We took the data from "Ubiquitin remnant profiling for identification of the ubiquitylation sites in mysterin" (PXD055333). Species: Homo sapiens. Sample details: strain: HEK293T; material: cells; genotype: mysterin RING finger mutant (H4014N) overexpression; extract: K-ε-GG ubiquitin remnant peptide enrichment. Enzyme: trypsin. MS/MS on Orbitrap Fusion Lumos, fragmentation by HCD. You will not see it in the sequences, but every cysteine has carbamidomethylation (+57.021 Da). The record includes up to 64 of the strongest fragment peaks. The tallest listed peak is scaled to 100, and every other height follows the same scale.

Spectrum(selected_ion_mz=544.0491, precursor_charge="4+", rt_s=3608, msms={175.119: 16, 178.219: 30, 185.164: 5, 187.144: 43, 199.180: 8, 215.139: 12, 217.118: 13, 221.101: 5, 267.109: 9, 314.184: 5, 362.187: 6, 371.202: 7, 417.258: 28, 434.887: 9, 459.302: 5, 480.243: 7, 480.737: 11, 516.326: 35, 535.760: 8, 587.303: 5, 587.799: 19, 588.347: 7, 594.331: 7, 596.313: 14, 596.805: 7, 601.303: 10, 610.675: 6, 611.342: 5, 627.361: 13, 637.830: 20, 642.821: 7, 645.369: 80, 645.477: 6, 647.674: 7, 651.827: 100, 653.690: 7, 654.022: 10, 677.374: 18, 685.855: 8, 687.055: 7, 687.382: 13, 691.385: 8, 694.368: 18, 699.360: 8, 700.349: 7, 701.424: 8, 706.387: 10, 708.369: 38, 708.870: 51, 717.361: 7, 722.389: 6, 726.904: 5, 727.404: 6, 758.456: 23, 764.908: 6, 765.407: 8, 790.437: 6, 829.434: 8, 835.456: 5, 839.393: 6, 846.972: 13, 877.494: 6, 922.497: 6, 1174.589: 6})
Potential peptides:
#1 TLEHLQLSHDQLLEVK[GG]R, probability 99%
Formula: C94H157N29O30; Calculated mass: 2172.1651 Da; Precursor error: +1.0 ppm; Share of listed intensity explained: 66%; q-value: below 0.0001; Source protein: Hexokinase-2 (HK2, P52789); Location: 473-489; Organism: Homo sapiens; Stretches of unproven order: H9-D10
Peaks accounted for: 651.827 b11++ | 645.369 y4 | 708.870 b12++ iso1 | 187.144 a2 | 708.369 b12++ | 516.326 y3 | 417.258 y2 | 758.456 y5 | 587.799 b10++ | 175.119 y1 | 627.361 y4-H2O | 846.972 y13++ | 215.139 b2 | 654.022 y15+++ iso1 | 267.109 internal EH | 434.887 b11+++ | 691.385 y16+++ | 699.360 b12-H2O++ | 765.407 b13++ iso1 | 829.434 b14++ | 642.821 b11-H2O++ | 594.331 b5 | 653.690 y15+++ | 790.437 y12++ | 922.497 b8 | 1174.589 b10 | 610.675 y14+++ | 722.389 b6 | 764.908 b13++ | 314.184 y4-H2O++ | 835.456 b7